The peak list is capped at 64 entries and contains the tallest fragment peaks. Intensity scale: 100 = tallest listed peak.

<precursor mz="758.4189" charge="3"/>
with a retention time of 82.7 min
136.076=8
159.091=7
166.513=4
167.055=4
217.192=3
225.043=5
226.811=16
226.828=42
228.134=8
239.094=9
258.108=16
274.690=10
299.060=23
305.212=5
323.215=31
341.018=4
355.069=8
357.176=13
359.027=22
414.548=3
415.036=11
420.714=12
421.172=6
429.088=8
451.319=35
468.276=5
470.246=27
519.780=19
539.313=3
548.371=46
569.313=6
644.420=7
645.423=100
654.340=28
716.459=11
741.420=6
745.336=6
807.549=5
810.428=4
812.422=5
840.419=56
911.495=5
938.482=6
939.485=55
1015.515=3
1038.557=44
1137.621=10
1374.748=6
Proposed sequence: [+304.2071]-YADWVVVQEYAPPK[+304.2071]
How sure: confident
PTMs: a TMTpro tag on the N-terminus and a TMTpro tag on K14
Formula: C96[13C]14H163N19[15N]4O28
Precursor error: -1.8 ppm
Backbone bonds with an ion: 11 of 13
Measured neutral mass: 2272.235 Da
Assigned peaks:
136.076=8 <imm(Y)>
159.091=7 <imm(W)>
166.513=4 <?>
167.055=4 <?>
217.192=3 <?>
225.043=5 <?>
226.811=16 <?>
226.828=42 <?>
228.134=8 <internal VQ>
239.094=9 <?>
258.108=16 <internal QE>
274.690=10 <y2(2+)>
299.060=23 <?>
305.212=5 <whole tag>
323.215=31 <y3(2+)>
341.018=4 <?>
355.069=8 <?>
357.176=13 <internal VQE>
359.027=22 <?>
414.548=3 <?>
415.036=11 <?>
420.714=12 <?>
421.172=6 <internal QEY>
429.088=8 <?>
451.319=35 <y1>
468.276=5 <b1>
470.246=27 <?>
519.780=19 <?>
539.313=3 <b2>
548.371=46 <y2>
569.313=6 <?>
644.420=7 <?>
645.423=100 <y3>
654.340=28 <b3>
716.459=11 <y4>
741.420=6 <?>
745.336=6 <?>
807.549=5 <?>
810.428=4 <?>
812.422=5 <a4>
840.419=56 <b4>
911.495=5 <a5>
938.482=6 <?>
939.485=55 <b5>
1015.515=3 <?>
1038.557=44 <b6>
1137.621=10 <b7>
1374.748=6 <?>

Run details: The enzyme used for digestion was trypsin. MS/MS acquired on Orbitrap Fusion Lumos.